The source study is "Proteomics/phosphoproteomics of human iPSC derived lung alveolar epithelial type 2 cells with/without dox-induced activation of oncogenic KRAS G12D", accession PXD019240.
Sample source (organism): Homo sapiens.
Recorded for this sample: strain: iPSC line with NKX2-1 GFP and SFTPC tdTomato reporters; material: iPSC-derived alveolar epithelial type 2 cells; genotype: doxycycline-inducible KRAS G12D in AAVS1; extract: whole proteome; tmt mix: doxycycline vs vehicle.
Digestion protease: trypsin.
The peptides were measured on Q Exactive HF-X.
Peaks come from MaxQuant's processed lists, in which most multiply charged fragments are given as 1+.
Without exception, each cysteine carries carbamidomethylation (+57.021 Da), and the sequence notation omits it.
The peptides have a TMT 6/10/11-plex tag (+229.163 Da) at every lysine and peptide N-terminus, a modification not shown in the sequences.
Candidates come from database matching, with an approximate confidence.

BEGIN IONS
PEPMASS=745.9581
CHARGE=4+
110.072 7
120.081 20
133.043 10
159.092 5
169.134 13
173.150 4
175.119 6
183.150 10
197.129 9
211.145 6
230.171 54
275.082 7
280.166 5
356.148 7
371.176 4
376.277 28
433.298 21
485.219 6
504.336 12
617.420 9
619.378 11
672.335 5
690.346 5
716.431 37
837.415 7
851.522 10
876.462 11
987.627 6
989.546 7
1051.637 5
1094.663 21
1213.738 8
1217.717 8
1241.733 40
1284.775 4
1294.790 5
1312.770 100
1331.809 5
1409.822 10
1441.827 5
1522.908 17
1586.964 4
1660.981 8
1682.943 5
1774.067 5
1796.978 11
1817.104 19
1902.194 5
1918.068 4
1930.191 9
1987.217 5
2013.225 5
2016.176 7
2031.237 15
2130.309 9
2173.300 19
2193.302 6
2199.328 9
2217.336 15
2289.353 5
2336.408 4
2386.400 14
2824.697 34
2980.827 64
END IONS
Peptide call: SALKETEIKEITVSFLQK
ID confidence: 0.99
Modifications: only the fixed ones; Chemical formula: C125[13C]16H238N26[15N]4O38; Theoretical neutral mass: 2979.8031 Da; From protein: Hyaluronan mediated motility receptor (HMMR, O75330); Species: Homo sapiens; Observed mass: 2979.803 Da; Residues whose order the peaks leave open: S1-E5, T6-E7, I8-E10
Fragment assignments:
y1 376.277
y2 504.336
y3 617.420
y5 851.522
y7 1051.637
b5 987.627
b7 1217.717
b10 1817.104
b11 1930.191
b12 2031.237
b13 2130.309
b14 2217.336
b12-H2O 2013.225
b14-H2O 2199.328
a11 1902.194
p 2980.827
Imm-F 120.081
whole tag 230.171